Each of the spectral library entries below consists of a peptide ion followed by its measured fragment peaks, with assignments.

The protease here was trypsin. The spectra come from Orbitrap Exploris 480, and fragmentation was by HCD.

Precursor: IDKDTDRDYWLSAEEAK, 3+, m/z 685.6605
101.071=195 / 102.054=44 E immonium / 110.071=91 / 120.080=165 / 129.102=394 y1-H2O
130.064=42 / 130.086=69 y1-NH3 / 136.076=68 Y immonium / 147.112=204 y1 / 159.075=103
159.090=121 W immonium / 169.132=42 / 175.118=104 / 186.085=49 / 201.123=112 a2
217.137=70 / 218.149=230 y2 / 219.116=100 / 226.116=61 / 229.118=125 b2
234.142=40 / 242.149=92 / 244.126=76 / 247.108=53 / 272.159=145
289.187=96 / 299.167=52 / 329.178=40 y3-H2O / 344.143=58 / 347.190=42 y3
348.190=75 / 382.206=87 / 400.217=166 / 417.240=39 / 428.287=82
457.232=54 / 472.232=50 b4 / 476.229=45 y4 / 477.228=89 / 510.254=46
511.242=42 / 513.762=76 / 528.268=54 / 540.274=92 / 541.284=115
547.262=58 y5 / 550.280=67 / 567.291=77 / 570.766=40 / 585.288=58
609.317=115 / 619.306=142 / 634.304=294 y6 / 640.795=87 / 653.333=48
654.797=72 b10++ / 655.312=56 / 658.350=111 / 659.355=154 / 668.351=75
670.378=41 / 673.350=999 / 675.816=53 y11-NH3++ / 676.335=105 / 676.856=126
677.314=62 / 680.370=82 / 690.339=189 / 698.382=102 / 705.334=47
711.324=80 b11++ / 747.391=193 y7 / 748.376=42 / 786.436=65 / 792.370=101 y13++
796.398=45 / 797.397=48 / 804.410=71 / 818.385=60 / 841.361=43 y14-NH3++
843.455=423 / 849.881=267 y14++ / 866.471=63 / 875.417=259 / 907.447=154
912.422=60 / 913.934=198 y15++ / 914.458=259 / 919.406=41 b15++ / 933.445=58
960.510=73 / 961.497=40 / 971.510=724 / 971.927=219 / 1029.448=41
1054.512=106 / 1081.499=46 / 1082.546=135 / 1099.574=107 / 1123.564=134
Reliability: firm, 99%